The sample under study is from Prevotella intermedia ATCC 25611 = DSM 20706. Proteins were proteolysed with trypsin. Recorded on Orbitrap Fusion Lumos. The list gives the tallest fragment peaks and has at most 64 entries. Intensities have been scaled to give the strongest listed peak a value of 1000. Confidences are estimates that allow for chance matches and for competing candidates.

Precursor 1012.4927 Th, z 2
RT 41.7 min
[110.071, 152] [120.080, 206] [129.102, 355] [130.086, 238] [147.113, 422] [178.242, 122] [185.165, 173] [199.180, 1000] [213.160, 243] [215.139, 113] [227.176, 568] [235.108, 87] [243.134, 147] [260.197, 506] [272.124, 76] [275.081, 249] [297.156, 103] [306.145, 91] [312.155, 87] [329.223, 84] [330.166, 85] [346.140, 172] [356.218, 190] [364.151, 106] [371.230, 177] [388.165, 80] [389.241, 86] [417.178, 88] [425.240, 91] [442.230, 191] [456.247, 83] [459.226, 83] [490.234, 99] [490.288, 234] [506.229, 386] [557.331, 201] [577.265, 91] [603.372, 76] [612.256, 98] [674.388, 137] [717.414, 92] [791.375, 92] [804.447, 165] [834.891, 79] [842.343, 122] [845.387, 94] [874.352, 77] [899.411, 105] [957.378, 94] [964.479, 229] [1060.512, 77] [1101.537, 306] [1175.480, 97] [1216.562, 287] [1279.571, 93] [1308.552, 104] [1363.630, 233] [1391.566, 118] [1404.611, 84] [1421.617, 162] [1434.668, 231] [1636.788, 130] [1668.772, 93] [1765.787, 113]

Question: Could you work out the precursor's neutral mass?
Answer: M = (m/z − 1.00728) × 2 = 2022.971 Da.

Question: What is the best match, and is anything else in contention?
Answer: LIESFAFDHC[+57.0215]SNLTEIK [99%]

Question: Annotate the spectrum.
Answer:
- 110.071: Imm-H
- 120.080: Imm-F
- 129.102: y1-H2O
- 130.086: y1-NH3
- 147.113: y1
- 199.180: a2
- 215.139: int(LT)
- 227.176: b2
- 235.108: int(SF)
- 243.134: int(IE)
- 260.197: y2
- 306.145: int(SFA)
- 312.155: int(IES-H2O)
- 330.166: int(IES)
- 346.140: int(ESF-H2O)
- 356.218: b3
- 364.151: int(ESF)
- 371.230: y3-H2O
- 389.241: y3
- 425.240: b4-H2O
- 490.288: y4
- 603.372: y5
- 717.414: y6
- 791.375: y13++
- 804.447: y7
- 834.891: y14++
- 899.411: y15++
- 964.479: y8
- 1060.512: b9
- 1101.537: y9
- 1216.562: y10
- 1363.630: y11
- 1421.617: b12
- 1434.668: y12
- 1668.772: y14